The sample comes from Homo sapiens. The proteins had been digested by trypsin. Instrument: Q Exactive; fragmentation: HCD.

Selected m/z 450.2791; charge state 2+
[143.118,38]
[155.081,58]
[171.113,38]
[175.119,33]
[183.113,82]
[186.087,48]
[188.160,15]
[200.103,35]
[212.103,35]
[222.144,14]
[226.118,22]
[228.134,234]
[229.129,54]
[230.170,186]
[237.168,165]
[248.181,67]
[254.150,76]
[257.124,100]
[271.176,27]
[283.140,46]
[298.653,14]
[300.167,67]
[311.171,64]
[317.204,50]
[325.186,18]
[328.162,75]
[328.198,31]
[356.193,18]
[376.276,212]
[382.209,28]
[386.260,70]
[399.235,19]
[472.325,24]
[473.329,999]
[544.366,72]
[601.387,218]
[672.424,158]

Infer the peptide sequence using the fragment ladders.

Precursor m/z 450.2791 at 2+ works out to 898.544 Da neutral mass.

y ions, from the C-terminus, starting at water plus a proton (19.018):
y1 376.276: +357.258 = K(+229.16)
y2 473.329: +97.053 = P
y3 544.366: +71.037 = A
y4 601.387: +57.021 = G
y5 672.424: +71.037 = A
MH+ minus the last y ion: 227.13 = perhaps A + R, or L/I + N, or Q + V (order unknown)

Beginning at a proton (1.007), read the b ions from the N-terminus:
b ion 228.134: +227.127 = perhaps A + R, or L/I + N, or Q + V (order unknown)
b ion 356.193: +128.059 = perhaps Q, or A + G (order unknown)
What remains between the final b ion and the whole peptide (MH+, less water)? 525.35 = a gap, not read here

That gives [227.127 Da]AGAPK[+229.1629]; these steps do not settle the rest.

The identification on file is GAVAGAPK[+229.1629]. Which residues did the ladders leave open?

GAV weighs 227.127, for the gap of 227.127.
The whole peptide comes to 898.544 Da, against 898.544 measured.

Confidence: 99%
Ions assigned:
* 143.12 = int. AV-CO
* 171.11 = int. AV
* 200.10 = int. AGA
* 226.12 = int. GAP
* 228.13 = b3
* 230.17 = tag ion
* 328.20 = a5
* 356.19 = b5
* 376.28 = y1
* 473.33 = y2
* 544.37 = y3
* 601.39 = y4
* 672.42 = y5